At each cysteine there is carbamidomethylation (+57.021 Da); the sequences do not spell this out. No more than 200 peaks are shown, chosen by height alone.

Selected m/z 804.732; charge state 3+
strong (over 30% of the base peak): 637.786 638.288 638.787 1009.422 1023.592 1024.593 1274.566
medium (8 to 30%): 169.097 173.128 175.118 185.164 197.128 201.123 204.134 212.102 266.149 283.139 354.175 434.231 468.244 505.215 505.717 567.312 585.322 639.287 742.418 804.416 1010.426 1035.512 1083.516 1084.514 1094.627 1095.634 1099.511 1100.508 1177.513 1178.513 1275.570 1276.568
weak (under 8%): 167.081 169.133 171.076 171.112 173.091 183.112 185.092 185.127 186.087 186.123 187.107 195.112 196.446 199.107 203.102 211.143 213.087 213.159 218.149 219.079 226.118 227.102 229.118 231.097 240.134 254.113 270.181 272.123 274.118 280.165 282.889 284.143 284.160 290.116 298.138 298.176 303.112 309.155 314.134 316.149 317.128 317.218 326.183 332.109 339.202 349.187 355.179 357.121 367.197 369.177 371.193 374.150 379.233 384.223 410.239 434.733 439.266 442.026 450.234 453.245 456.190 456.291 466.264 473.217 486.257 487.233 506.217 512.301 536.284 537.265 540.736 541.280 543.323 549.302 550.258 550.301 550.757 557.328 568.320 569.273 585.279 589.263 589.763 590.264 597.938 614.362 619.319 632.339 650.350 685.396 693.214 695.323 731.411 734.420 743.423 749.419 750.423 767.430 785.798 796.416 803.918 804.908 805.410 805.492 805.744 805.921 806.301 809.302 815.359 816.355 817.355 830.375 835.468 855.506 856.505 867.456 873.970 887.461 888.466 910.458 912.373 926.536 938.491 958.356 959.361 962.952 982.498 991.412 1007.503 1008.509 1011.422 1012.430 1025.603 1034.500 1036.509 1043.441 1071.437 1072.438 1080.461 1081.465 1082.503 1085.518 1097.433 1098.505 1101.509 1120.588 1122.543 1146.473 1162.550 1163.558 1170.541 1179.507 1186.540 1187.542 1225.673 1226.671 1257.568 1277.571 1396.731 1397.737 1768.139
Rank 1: SLPVSTTVPNAAPPAPGCCSMLGK, 90%
Modified residues: only the fixed ones
Theoretical neutral mass: 2411.1647 Da
Intensity explained: 45%
Bonds covered: 11 of 23
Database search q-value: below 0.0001
Protein match: Inositol-tetrakisphosphate 1-kinase (ITPK1, A0A671WA26)
Observed mass: 2411.174 Da
Order not shown by the fragments: S1-L2, V4-T6, T7-A12, G17-C18, C19-M21, G23-K24
Fragment annotation:
mz,ion
173.13,a2+
183.11,b2-H2O+
186.12,y2-H2O+
187.11,y2-NH3+
201.12,b2+
204.13,y2+
226.12,internal APG
240.13,internal AAP
266.15,internal APP
270.18,a3+
280.17,b3-H2O+
283.14,internal PNA
284.14,internal PNA M+1
284.16,internal PVS
298.18,b3+
317.22,y3+
354.18,internal PNAA
355.18,internal PNAA M+1
379.23,b4-H2O+
466.26,b5-H2O+
486.26,internal PVSTT
505.22,y9++
505.72,y9++ M+1
506.22,y9++ M+2
540.74,y10++
557.33,a6+
567.31,b6-H2O+
568.32,b6-H2O+ M+1
585.32,b6+
589.26,y11++
589.76,y11++ M+1
590.26,y11++ M+2
637.79,y12++
638.29,y12++ M+1
638.79,y12++ M+2
639.29,y12++ M+3
693.21,internal PGCCSM
695.32,y6+
767.43,b8-H2O+
912.37,y8+
991.41,y9-H2O+
1009.42,y9+
1010.43,y9+ M+1
1011.42,y9+ M+2
1012.43,y9+ M+3
1080.46,y10+
1081.47,y10+ M+1
1120.59,b12-H2O+
1177.51,y11+
1178.51,y11+ M+1
1179.51,y11+ M+2
1274.57,y12+
1275.57,y12+ M+1
1276.57,y12+ M+2
1277.57,y12+ M+3
Likely co-fragmented peptide: VIGNMAPALGAASPALR (2+), giving y1+ 175.12, b2+ 213.16, b4+ 384.22, y4+ 456.29, y5+ 543.32, y6+ 614.36, y7+ 685.40, y8+ 742.42, y9+ 855.51, y10+ 926.54, y11+ 1023.59, y12+ 1094.63, y13+ 1225.67, y15+ 1396.73

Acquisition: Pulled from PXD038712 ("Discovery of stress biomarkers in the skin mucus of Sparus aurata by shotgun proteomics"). The sample originates from Sparus aurata. Sample conditions: material: skin mucus; treatment: hypoxia. The peptides result from digestion with trypsin. What were the spectra measured on? Q Exactive.